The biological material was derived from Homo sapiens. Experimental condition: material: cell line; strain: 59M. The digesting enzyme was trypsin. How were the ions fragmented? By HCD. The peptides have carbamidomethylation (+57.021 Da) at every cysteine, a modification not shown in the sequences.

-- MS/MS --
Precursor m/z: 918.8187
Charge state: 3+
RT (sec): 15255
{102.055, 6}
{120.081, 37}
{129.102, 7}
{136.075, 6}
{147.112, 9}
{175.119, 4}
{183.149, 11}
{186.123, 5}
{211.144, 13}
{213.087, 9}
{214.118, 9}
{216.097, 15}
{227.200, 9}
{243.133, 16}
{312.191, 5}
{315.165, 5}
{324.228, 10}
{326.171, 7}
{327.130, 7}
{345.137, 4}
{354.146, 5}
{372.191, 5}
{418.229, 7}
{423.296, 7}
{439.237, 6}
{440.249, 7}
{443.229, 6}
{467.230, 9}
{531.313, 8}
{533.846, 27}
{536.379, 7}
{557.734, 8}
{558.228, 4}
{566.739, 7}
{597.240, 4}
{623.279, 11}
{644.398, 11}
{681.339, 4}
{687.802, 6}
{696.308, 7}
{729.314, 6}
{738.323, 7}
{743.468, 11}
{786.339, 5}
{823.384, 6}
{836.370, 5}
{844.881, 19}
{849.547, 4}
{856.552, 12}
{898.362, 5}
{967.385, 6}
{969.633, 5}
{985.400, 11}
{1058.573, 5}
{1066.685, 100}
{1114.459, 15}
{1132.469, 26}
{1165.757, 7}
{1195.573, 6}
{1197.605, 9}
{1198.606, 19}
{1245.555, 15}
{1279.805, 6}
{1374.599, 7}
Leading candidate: [+43.0058]-AVMDHVSDSFLETNVPLLVLIEAAK (99%)
Elemental formula: C123H200N30O39S; Calculated mass: 2753.4310 Da; Intensity explained: 80%; Backbone bonds with an ion: 18 of 24; Neutral mass: 2753.434 Da
Peaks accounted for:
| m/z | ion |
|---|---|
| 102.055 | Imm-E |
| 120.081 | Imm-F |
| 129.102 | y1-H2O |
| 147.112 | y1 |
| 183.149 | internal PL-CO |
| 186.123 | a2 |
| 211.144 | internal PL |
| 214.118 | b2 |
| 216.097 | internal TN |
| 243.133 | internal LE |
| 315.165 | internal TNV |
| 324.228 | internal PLL |
| 327.130 | internal ETN-H2O |
| 345.137 | internal ETN |
| 418.229 | y4 |
| 423.296 | internal VPLL |
| 531.313 | y5 |
| 533.846 | y10(2+) |
| 536.379 | internal PLLVL |
| 557.734 | b10-H2O(2+) |
| 566.739 | b10(2+) |
| 597.240 | b5 |
| 623.279 | b11(2+) |
| 644.398 | y6 |
| 687.802 | b12(2+) |
| 696.308 | b6 |
| 729.314 | b13-H2O(2+) |
| 738.323 | b13(2+) |
| 743.468 | y7 |
| 786.339 | b14-H2O(2+) |
| 836.370 | b15-NH3(2+) |
| 844.881 | b15(2+) |
| 856.552 | y8 |
| 898.362 | b8 |
| 967.385 | b9-H2O |
| 969.633 | y9 |
| 985.400 | b9 |
| 1066.685 | y10 |
| 1114.459 | b10-H2O |
| 1132.469 | b10 |
| 1165.757 | y11 |
| 1245.555 | b11 |
| 1279.805 | y12 |
| 1374.599 | b12 |